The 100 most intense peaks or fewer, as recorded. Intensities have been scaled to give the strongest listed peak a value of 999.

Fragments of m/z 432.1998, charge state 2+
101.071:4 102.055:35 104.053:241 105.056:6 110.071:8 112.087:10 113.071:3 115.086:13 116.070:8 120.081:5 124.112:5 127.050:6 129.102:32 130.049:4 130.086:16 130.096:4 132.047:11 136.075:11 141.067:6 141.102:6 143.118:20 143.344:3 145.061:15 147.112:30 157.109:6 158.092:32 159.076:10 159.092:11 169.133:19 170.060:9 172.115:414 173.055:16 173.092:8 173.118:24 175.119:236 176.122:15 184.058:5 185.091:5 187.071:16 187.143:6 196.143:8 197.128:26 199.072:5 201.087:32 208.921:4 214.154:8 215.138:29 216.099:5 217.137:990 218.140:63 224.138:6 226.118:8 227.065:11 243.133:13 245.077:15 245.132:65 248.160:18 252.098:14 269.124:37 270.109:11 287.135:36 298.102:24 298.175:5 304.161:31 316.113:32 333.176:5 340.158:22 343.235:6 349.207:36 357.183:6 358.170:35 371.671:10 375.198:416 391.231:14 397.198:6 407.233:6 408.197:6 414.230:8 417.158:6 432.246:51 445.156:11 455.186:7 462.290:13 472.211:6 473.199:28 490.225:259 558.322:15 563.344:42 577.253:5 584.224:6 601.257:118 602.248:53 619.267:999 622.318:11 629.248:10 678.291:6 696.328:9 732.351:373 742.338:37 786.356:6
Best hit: MIEDAER - 99%
Modifications: none | Formula: C34H58N10O14S | Theoretical neutral mass: 862.3855 Da | Cleavages seen: 6 of 6 | Order not fixed by the main ion series: none
What each peak is: 102.055: imm. E | 104.053: imm. M | 105.056: imm. M iso1 | 112.087: imm. R-NH3 | 157.109: y1-H2O | 158.092: y1-NH3 | 159.076: internal-DA-CO | 173.092: internal-AE-CO | 175.119: y1 | 176.122: y1 iso1 | 187.071: internal-DA | 201.087: internal-AE | 215.138: internal-IE-CO | 217.137: a2 | 218.140: a2 iso1 | 227.065: internal-ED-H2O | 243.133: internal-IE | 245.077: internal-ED | 245.132: b2 | 287.135: y2-NH3 | 298.102: internal-EDA-H2O | 304.161: y2 | 316.113: internal-EDA | 358.170: y3-NH3 | 375.198: y3 | 445.156: internal-EDAE | 472.211: y4-H2O | 473.199: y4-NH3 | 490.225: y4 | 601.257: y5-H2O | 619.267: y5 | 732.351: y6

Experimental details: Sample details: material: cells. The digest was prepared with trypsin. Instrument | Orbitrap Fusion Lumos.